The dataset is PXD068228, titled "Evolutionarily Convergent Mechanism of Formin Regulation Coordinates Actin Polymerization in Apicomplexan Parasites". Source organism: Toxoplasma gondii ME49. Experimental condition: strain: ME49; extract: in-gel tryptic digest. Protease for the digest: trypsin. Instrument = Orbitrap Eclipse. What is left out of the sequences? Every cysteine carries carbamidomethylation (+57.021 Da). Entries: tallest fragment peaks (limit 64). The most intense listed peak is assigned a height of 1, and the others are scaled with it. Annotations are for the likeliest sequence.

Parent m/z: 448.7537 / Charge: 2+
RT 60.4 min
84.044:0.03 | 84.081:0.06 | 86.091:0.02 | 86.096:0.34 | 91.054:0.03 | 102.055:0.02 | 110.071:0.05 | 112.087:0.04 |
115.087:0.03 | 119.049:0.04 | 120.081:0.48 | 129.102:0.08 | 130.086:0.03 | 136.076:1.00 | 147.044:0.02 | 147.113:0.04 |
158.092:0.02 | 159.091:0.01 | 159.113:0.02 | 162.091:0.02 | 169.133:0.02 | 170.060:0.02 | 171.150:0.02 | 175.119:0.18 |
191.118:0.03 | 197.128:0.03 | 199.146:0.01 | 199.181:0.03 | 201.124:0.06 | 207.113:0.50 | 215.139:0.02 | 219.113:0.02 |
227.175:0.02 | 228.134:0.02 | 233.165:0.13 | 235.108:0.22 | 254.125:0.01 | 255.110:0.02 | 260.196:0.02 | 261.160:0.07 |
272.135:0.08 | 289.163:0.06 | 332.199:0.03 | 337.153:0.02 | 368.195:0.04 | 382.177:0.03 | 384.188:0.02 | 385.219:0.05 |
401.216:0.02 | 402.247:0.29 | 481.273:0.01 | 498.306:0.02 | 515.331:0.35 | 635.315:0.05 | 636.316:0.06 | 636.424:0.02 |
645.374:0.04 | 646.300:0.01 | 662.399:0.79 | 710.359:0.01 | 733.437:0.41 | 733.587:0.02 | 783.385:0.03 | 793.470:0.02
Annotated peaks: 175.119: y1 +R, 289.163: y2 +N, 402.247: y3 +L, 515.331: y4 +L, 662.399: y5 +F, 733.437: y6 +A, 235.108: b2 +YA, 382.177: b3 +F, 158.092: y1-17, 272.135: y2-17, 385.219: y3-17, 498.306: y4-17, 645.374: y5-17, 207.113: a2, 191.118: internal AF-28, 199.181: internal LL-28, 219.113: internal AF, 227.175: internal LL, 228.134: internal LN, 233.165: internal FL-28, 261.160: internal FL, 332.199: internal AFL, 86.096: imm. L/I, 112.087: imm. R-17, 120.081: imm. F, 136.076: imm. Y
Call: YAFLLNR
Match confidence: 99%
PTMs: none | Formula: C43H65N11O10 | Calculated mass: 895.4916 Da | Bond coverage: 6 of 6 | Protein: Tyrosine kinase-like (TKL) protein (TGME49_234970, S8GEB4) | Position in protein: 352-358 | Neutral mass: 895.493 Da | Order not fixed by the main ion series: none